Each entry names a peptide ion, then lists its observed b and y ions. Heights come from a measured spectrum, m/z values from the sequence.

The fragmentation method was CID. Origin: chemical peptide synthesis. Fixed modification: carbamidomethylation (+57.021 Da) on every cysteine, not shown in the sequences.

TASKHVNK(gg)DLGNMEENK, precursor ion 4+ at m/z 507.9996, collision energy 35
173.092(70) [b2], 208.787(20) [b6+++], 260.124(10) [b3], 261.156(180) [y2], 312.677(30) [b6++], 325.644(130) [y5++], 365.856(30) [b9+++], 369.698(20) [b7++],
382.666(50) [y6++], 388.219(40) [b4], 390.198(170) [y3], 403.551(60) [b10+++], 411.177(30) [y7++], 422.558(40) [b11+++], 460.572(100) [b12+++], 467.719(110) [y8++],
469.217(70) [y11+++], 490.767(90) [b8++], 502.240(40) [y12+++], 519.241(530) [y4], 525.278(90) [b5], 547.267(130) [b14+++], 548.281(130) [b9++], 590.625(160) [y14+++],
604.823(150) [b10++], 619.635(1000) [y15+++], 624.346(90) [b6], 628.295(50) [b16+++], 633.333(360) [b11++], 643.315(80) [y16+++], 646.301(70) [y10++], 650.281(370) [y5],
690.355(340) [b12++], 703.322(90) [y11++], 738.389(20) [b7], 752.857(20) [y12++], 755.875(60) [b13++], 764.324(70) [y6], 820.396(20) [b14++], 821.346(120) [y7],
885.434(20) [y14++]

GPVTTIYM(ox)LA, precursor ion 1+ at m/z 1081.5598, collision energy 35
355.198(30) [b4], 513.238(70) [y4], 569.329(100) [b6], 626.322(80) [y5], 727.370(40) [y6], 732.393(80) [b7], 828.417(110) [y7], 879.428(230) [b8],
992.512(1000) [b9], 1024.538(170) [y9]

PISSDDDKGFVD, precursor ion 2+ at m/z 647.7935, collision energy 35
211.144(110) [b2], 233.113(40) [y2], 298.176(70) [b3], 380.182(20) [y3], 385.208(30) [b4], 398.180(30) [y7++], 429.696(10) [b8++], 437.203(20) [y4],
455.693(20) [y8++], 458.206(60) [b9++], 499.209(200) [y9++], 500.235(220) [b5], 531.741(120) [b10++], 542.725(40) [y10++], 565.298(100) [y5], 581.275(830) [b11++],
599.267(170) [y11++], 615.262(410) [b6], 680.325(90) [y6], 730.289(90) [b7], 795.352(160) [y7], 858.384(50) [b8], 910.379(120) [y8], 915.405(20) [b9],
997.411(90) [y9], 1062.474(280) [b10], 1084.443(1000) [y10], 1161.542(20) [b11], 1197.527(40) [y11]